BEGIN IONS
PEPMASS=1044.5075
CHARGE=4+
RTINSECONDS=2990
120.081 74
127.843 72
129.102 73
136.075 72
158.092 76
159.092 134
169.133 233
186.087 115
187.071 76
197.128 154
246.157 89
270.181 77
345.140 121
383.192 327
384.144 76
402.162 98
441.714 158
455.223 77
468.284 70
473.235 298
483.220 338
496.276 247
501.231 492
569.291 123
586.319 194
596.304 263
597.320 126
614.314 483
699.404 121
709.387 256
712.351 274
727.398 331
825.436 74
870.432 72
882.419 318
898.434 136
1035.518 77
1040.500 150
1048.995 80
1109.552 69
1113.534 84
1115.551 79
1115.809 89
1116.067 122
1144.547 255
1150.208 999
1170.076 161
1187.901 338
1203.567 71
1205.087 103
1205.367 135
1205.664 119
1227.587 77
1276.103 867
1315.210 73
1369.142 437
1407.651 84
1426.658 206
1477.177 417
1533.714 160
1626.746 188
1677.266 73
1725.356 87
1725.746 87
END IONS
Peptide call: TGGEGVILPVGEITDWPDIEFRGTVEGFYGTPWSHEAR
Match confidence: 0.99
Next best: nothing close
Mods: none; Calculated monoisotopic mass: 4174.0072 Da; Precursor mass error: -1.5 ppm
Assignments: {"y2": 246.157, "y7": 882.419, "y7++": 441.714, "y9": 1040.500, "y10": 1203.567, "y12": 1407.651, "y18++": 1048.995, "y19++": 1113.534, "y20++": 1170.076, "y21++": 1227.587, "y22++": 1276.103, "y23++": 1369.142, "y24++": 1426.658, "y25++": 1477.177, "y26++": 1533.714, "y28++": 1626.746, "y30+++": 1150.208, "y31+++": 1187.901, "b4": 345.140, "b5": 402.162, "b6": 501.231, "b7": 614.314, "b8": 727.398, "y1-NH3": 158.092, "b5-H2O": 384.144, "b6-H2O": 483.220, "b7-H2O": 596.304, "b8-H2O": 709.387, "a6": 473.235, "a7": 586.319, "a8": 699.404, "int PV-CO": 169.133, "int GE": 187.071, "int PV": 197.128, "int GVI": 270.181, "int PVGE": 383.192, "int PVGEI": 496.276, "int PVGEIT": 597.320, "Imm-F": 120.081, "Imm-Y": 136.075, "Imm-W": 159.092}

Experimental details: Origin (species): Akkermansia muciniphila ATCC BAA-835. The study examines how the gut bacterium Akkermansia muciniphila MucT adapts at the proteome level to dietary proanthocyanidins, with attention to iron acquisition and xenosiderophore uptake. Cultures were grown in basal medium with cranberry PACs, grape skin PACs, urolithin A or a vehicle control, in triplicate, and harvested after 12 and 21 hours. Sample conditions: strain: MucT (ATCC BAA-835); material: cells; medium: basal medium; treatment: vehicle control; time: 21 h. Proteolytic enzyme: trypsin. Spectra were recorded on Orbitrap Exploris 480 using HCD fragmentation.